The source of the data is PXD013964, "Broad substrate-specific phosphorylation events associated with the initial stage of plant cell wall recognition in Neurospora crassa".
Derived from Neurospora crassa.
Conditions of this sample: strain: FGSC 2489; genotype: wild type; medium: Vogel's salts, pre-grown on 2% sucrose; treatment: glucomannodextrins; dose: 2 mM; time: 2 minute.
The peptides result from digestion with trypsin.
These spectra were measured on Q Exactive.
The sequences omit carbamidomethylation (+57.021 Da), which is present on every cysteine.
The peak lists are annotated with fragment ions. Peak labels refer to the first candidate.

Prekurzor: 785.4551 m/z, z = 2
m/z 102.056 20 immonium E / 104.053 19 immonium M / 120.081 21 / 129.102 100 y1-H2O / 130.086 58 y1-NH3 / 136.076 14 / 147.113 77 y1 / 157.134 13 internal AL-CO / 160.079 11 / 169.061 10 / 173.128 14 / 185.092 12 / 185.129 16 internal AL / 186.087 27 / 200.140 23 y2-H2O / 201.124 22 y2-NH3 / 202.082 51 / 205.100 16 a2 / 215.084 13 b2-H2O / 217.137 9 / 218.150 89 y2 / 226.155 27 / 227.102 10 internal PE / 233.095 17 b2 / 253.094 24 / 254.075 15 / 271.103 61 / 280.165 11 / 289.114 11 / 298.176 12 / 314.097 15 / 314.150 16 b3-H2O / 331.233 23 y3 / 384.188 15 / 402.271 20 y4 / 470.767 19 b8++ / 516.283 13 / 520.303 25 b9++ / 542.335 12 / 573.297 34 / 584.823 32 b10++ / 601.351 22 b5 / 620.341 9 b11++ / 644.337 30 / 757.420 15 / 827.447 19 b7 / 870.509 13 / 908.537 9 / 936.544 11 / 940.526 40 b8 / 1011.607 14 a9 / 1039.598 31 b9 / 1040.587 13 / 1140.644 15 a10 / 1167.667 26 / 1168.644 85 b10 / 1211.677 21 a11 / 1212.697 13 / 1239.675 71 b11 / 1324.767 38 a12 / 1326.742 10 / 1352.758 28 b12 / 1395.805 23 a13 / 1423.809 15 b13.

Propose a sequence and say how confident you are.
MTVLRPELVEALAK
Probability correct: 99%

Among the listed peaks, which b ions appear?
b2, b5, b7, b8, b9, b10, b11, b12 and b13.